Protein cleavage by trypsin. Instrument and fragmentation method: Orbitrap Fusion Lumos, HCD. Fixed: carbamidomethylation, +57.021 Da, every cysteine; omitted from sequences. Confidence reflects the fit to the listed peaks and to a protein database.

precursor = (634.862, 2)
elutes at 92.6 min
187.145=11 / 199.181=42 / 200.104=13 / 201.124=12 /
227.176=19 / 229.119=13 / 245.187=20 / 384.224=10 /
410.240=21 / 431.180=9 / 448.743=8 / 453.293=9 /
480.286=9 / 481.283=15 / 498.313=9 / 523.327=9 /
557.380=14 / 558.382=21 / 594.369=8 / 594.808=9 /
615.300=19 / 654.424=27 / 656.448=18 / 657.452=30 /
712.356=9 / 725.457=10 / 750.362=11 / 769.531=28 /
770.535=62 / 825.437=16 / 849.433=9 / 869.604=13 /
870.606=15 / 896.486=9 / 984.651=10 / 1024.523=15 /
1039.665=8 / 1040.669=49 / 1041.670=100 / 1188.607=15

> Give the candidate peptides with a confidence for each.
#1 VESDIAPIAQLL | high, 99%

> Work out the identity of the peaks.
a_2 at 201.124; y_2-H2O at 227.176; b_2 at 229.119; y_2 at 245.187; internal PIAQ at 410.240; b_4 at 431.180; internal PIAQL at 523.327; b_6 at 615.300; y_6 at 654.424; b_7 at 712.356; y_7 at 725.457; b_8 at 825.437; b_9 at 896.486; b_10 at 1024.523

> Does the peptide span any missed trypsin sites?
None were missed.